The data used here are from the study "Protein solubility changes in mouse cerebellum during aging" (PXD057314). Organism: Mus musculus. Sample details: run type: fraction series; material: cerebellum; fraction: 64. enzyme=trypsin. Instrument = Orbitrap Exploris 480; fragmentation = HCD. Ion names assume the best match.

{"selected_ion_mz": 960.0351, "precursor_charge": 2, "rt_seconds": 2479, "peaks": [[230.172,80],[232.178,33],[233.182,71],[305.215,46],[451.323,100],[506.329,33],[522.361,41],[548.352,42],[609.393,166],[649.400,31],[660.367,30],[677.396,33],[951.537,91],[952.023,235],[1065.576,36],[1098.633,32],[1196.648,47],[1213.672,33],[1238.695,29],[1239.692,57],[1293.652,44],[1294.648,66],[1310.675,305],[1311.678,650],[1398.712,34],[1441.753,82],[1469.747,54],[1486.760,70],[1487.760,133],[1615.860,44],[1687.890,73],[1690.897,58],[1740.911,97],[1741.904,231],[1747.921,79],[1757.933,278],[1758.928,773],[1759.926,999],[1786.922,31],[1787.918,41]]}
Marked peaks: 451.323: y1, 522.361: y2, 609.393: y3, 548.352: b2, 677.396: b3, 1310.675: b8, 660.367: b3-17, 1293.652: b8-17, 649.400: a3, 305.215: cleaved tag, 1294.648: b8-17 iso1
What it could be:
1. (tmtpro)-SREYQLNDSAK(tmtpro) - almost certain
Modified residues: a TMTpro tag on the N-terminus and a TMTpro tag on K11; Molecular formula: C70[13C]14H137N19[15N]4O27; Intensity explained: 17%; Bond coverage: 5 of 10; Protein: Guanine nucleotide-binding protein G(o) subunit alpha (Gnao1, P18872); Species: Mus musculus